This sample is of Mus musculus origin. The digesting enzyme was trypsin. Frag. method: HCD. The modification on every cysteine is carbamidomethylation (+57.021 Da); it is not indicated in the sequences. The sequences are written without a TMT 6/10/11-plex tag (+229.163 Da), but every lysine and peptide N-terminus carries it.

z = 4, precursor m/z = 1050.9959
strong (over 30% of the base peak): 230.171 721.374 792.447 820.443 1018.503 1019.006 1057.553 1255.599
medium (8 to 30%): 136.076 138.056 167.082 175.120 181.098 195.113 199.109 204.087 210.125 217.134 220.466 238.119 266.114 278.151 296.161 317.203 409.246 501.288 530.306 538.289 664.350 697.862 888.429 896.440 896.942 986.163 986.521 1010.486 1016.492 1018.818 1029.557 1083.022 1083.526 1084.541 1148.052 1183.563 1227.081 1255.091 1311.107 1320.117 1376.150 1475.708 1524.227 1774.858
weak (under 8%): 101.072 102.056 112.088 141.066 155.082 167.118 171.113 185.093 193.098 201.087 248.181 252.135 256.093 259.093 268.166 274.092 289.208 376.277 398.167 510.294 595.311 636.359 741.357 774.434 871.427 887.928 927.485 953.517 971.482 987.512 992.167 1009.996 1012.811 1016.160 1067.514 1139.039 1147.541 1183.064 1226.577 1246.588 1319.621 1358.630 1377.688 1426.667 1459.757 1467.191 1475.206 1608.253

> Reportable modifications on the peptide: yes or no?
Yes, as follows: phosphorylation on S8.

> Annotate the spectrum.
101.072 -> immonium Q | 102.056 -> immonium E | 112.088 -> immonium R-NH3 | 136.076 -> immonium Y | 155.082 -> int(PG) | 167.082 -> int(PS-H2O) | 167.118 -> int(PP-CO) | 171.113 -> int(PT-CO) | 175.120 -> y1 | 181.098 -> int(PT-H2O) | 185.093 -> int(PS) | 195.113 -> int(PP) | 199.109 -> int(PT) | 201.087 -> int(AE) | 230.171 -> tag ion | 252.135 -> int(PGP) | 259.093 -> int(EE) | 278.151 -> int(PPT-H2O) | 289.208 -> a1 | 296.161 -> int(PPT) | 317.203 -> b1 | 398.167 -> int(PGGGE) | 409.246 -> int(PPTL) | 501.288 -> b3 | 530.306 -> y4 | 538.289 -> int(PPTLE) | 595.311 -> int(PPTLEG) | 636.359 -> a4 | 664.350 -> b4 | 697.862 -> y13^2 | 721.374 -> b5 | 792.447 -> a6 | 820.443 -> b6 | 887.928 -> y18-NH3^2 | 888.429 -> y18-NH3^2 isotope | 896.440 -> y18^2 | 896.942 -> y18^2 isotope | 986.521 -> b8-H3PO4 | 1009.996 -> y20-NH3^2 | 1016.160 -> y30^3 | 1016.492 -> y30^3 isotope | 1018.503 -> y20^2 | 1019.006 -> y20^2 isotope | 1057.553 -> b9-H3PO4 | 1067.514 -> y10-NH3 | 1083.022 -> y21^2 | 1083.526 -> y21^2 isotope | 1084.541 -> y10 | 1139.039 -> y22-NH3^2 | 1147.541 -> y22^2 | 1183.064 -> y23^2 | 1226.577 -> y24^2 | 1227.081 -> y24^2 isotope | 1246.588 -> y25-NH3^2 | 1255.091 -> y25^2 | 1255.599 -> y25^2 isotope | 1311.107 -> y26-NH3^2 | 1319.621 -> y26^2 | 1376.150 -> y27^2 | 1377.688 -> y13-NH3 | 1426.667 -> y28^2 | 1475.206 -> y29^2 | 1774.858 -> y18-NH3

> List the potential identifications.
#1 SPSYGVPS[+79.9663]APPTLEGSAEEPFPGGGEGPRPGPSSEQLNR (confidence 90%)
#2 SPSYGVPSAPPT[+79.9663]LEGSAEEPFPGGGEGPRPGPSSEQLNR (confidence 10%)

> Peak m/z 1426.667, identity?
m/z 1426.667 represents y28^2, namely the last 28 residues (TLEGSAEEPFPGGGEGPRPGPSSEQLNR), charge 2+.

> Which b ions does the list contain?
b1, b3, b4, b5 and b6.